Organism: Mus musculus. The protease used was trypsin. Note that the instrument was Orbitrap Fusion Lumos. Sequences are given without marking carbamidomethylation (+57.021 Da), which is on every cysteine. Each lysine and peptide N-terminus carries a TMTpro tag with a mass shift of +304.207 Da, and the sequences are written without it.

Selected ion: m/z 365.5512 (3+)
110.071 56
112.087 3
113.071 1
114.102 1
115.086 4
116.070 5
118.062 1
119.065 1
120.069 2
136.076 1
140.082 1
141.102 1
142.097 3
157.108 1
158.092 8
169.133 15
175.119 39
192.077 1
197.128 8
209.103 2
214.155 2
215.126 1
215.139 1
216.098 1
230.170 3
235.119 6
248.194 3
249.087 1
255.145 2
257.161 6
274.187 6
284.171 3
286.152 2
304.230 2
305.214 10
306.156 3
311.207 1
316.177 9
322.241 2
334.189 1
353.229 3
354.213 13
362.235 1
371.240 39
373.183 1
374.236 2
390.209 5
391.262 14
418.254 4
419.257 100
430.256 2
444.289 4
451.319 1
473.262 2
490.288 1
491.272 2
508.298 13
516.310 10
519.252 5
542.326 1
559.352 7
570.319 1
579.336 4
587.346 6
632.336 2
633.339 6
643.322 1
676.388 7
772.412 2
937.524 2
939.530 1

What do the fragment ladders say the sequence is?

The precursor's neutral mass is 1093.632 Da, given m/z 365.5512 and charge 3+.

We read the y series from the C-terminus, starting from water plus a proton (19.018):
y1 175.119: +156.101 = R
y2 274.187: +99.068 = V
y3 371.240: +97.053 = P
y4 508.298: +137.058 = H
y5 579.336: +71.038 = A
y6 676.388: +97.052 = P
Remainder from the last y ion to MH+: 418.25 = N with the terminal +304.21

b-ion ladder, read starting at the N-terminus, from a single proton (1.007):
b1 419.257: +418.250 = N with the terminal +304.21
b2 516.310: +97.053 = P
b3 587.346: +71.036 = A

The peptide comes out as NPAHPVR, calculated mass 1093.632 Da.

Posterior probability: 0.99
Peaks accounted for:
ion	m/z
imm H	110.071
imm R-NH3	112.087
y1-H2O	157.108
y1-NH3	158.092
PV-CO internal	169.133
y1	175.119
PV internal	197.128
AH internal	209.103
HP internal	235.119
y2-NH3	257.161
y2	274.187
intact tag	305.214
PAH internal	306.156
HPV internal	334.189
y3-H2O	353.229
y3-NH3	354.213
y3	371.240
a1	391.262
b1	419.257
y4-H2O	490.288
y4-NH3	491.272
y4	508.298
b2	516.310
a3	559.352
b3-NH3	570.319
y5	579.336
b3	587.346
y6	676.388